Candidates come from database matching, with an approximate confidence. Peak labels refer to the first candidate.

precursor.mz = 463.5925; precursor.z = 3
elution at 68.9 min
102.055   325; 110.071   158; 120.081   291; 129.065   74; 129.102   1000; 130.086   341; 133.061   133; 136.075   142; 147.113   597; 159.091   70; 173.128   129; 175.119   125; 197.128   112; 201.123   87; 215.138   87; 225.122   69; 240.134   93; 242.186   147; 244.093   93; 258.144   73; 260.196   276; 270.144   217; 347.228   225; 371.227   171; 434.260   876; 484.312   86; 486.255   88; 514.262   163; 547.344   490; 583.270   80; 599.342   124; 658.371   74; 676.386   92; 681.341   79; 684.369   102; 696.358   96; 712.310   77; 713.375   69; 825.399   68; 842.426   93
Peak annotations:
- 147.113: y1+
- 260.196: y2+
- 347.228: y3+
- 434.260: y4+
- 547.344: y5+
- 676.386: y6+
- 242.186: b2+
- 371.227: b3+
- 484.312: b4+
- 599.342: b5+
- 713.375: b6+
- 842.426: b7+
- 129.102: y1-H2O+
- 130.086: y1-NH3+
- 658.371: y6-H2O+
- 696.358: b6-NH3+
- 825.399: b7-NH3+
- 173.128: internal-LS-CO
- 201.123: internal-LS
- 240.134: internal-KE-H2O
- 244.093: internal-NE
- 258.144: internal-KE
- 486.255: internal-KELD
- 102.055: imm. E
Call: LKELDNELSSIK - 0.99
Mods: none | Calculated mass: 1387.7559 Da | Precursor error: -0.1 ppm | Backbone bonds with an ion: 10 of 11 | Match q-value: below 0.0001 | Protein match: Glucosidase 2 subunit beta (MEDL_37522, A0A8S3SXE6) | Location: 391-402 | Precursor neutral mass: 1387.756 Da | Order not fixed by the main ion series: L1-K2

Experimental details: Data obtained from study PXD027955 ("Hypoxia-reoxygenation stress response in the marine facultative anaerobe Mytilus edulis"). The sample under study is from Mytilus edulis. Digestion: trypsin. MS used: Q Exactive.